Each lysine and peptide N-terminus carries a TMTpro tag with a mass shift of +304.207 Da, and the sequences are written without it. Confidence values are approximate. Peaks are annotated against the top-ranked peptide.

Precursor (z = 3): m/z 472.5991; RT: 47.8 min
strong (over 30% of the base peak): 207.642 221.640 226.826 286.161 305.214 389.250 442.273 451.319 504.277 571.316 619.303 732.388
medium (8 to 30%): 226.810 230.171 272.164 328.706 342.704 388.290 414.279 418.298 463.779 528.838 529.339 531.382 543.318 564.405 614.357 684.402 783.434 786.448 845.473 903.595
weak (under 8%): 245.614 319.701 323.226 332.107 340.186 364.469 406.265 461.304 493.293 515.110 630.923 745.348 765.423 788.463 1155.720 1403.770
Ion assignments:
389.250 y3 +TIR
504.277 y4 +D
619.303 y5 +N(+0.98)
732.388 y6 +I
845.473 y7 +L
442.273 b1 +H
221.640 b1 2+
571.316 b2 +E
286.161 b2 2+
684.402 b3 +L
342.704 b3 2+
414.279 a1
543.318 a2
332.107 internal-N(+0.98)DT
305.214 intact tag
Ranking:
#1 HELIN(+0.98)DTIR (0.99)
Chemical formula: C55[13C]7H103N15[15N]2O20 | Calculated monoisotopic mass: 1414.7741 Da | Precursor mass error: +1.0 ppm | Bonds covered: 6 of 8 | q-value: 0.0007 | Source protein: Serine aminopeptidase S33 domain-containing protein (Bd3128, Q6MIM6) | Protein positions: 257-265 | Residues the ladder does not order: T7-R9

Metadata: Proteolysis was carried out with trypsin. Run on Orbitrap Fusion Lumos.